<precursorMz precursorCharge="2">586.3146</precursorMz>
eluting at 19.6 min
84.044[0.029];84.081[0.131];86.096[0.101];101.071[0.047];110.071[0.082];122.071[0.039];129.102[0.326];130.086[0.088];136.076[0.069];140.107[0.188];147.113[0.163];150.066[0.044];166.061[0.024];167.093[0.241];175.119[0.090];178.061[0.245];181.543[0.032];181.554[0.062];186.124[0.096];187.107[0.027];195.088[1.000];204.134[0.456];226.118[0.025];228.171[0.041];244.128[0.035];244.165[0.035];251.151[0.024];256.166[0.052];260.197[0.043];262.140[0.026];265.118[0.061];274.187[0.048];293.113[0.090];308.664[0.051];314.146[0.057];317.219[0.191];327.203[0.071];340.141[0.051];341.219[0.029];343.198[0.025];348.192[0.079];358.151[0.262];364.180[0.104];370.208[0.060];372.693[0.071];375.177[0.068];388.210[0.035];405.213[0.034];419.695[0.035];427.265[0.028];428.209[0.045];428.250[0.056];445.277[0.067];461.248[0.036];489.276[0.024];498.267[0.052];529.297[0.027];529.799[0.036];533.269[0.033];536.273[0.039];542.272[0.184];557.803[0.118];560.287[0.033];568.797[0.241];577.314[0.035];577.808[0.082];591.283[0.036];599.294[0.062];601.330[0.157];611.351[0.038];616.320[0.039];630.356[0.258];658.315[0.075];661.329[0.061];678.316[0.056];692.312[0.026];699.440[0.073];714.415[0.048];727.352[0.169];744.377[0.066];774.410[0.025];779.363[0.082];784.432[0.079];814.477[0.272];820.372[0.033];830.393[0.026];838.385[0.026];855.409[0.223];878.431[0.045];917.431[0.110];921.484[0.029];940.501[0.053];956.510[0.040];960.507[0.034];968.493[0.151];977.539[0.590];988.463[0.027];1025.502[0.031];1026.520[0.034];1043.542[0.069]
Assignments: [(195.088, "b2+"), (977.539, "y8+"), (204.134, "y2+"), (129.102, "y1-H2O+"), (814.477, "y7+"), (358.151, "b3+"), (630.356, "y6+"), (167.093, "a2+"), (855.409, "b7+"), (317.219, "y3+"), (542.272, "b4+"), (727.352, "b6+"), (147.113, "y1+"), (968.493, "b8+"), (84.081, "imm(K-NH3)"), (557.803, "y9++"), (364.180, "b6++"), (86.096, "imm(L/I)"), (186.124, "y2-H2O+"), (130.086, "y1-NH3+"), (110.071, "imm(H)"), (348.192, "internal YK(prop)"), (136.076, "imm(Y)"), (445.277, "y4+"), (599.294, "b5+"), (370.208, "internal K(prop)GQ"), (314.146, "internal GQQ"), (428.250, "y4-NH3+"), (940.501, "a8+"), (498.267, "internal K(prop)GQQ"), (340.141, "b3-H2O+"), (101.071, "imm(Q)"), (428.209, "b7++"), (419.695, "b7-NH3++"), (577.314, "precursor-H2O++"), (960.507, "y8-NH3+"), (405.213, "internal YK(prop)G"), (533.269, "internal YK(prop)GQ"), (84.044, "imm(Q-NH3)"), (427.265, "y4-H2O+"), (187.107, "y2-NH3+"), (838.385, "b7-NH3+"), (489.276, "y8++")]
Proposed sequence: GHYK(prop)GQQIGK
Assignment confidence: 90%
Mods: propionylation on K4
Intensity explained: 65%
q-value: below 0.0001
Precursor neutral mass: 1170.615 Da
Stretches of unproven order: none

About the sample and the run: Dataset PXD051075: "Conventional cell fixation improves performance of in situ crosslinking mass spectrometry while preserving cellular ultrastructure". The study covers Escherichia coli and Homo sapiens. The sample: strain: A549; material: cells; treatment: 4% formaldehyde fixation; dose: 1 mM labeling reagent; time: 30 min labeling; medium: Ham's F-12K with 10% FBS. Protease for the digest: trypsin. Run on Orbitrap Eclipse, fragmented with HCD.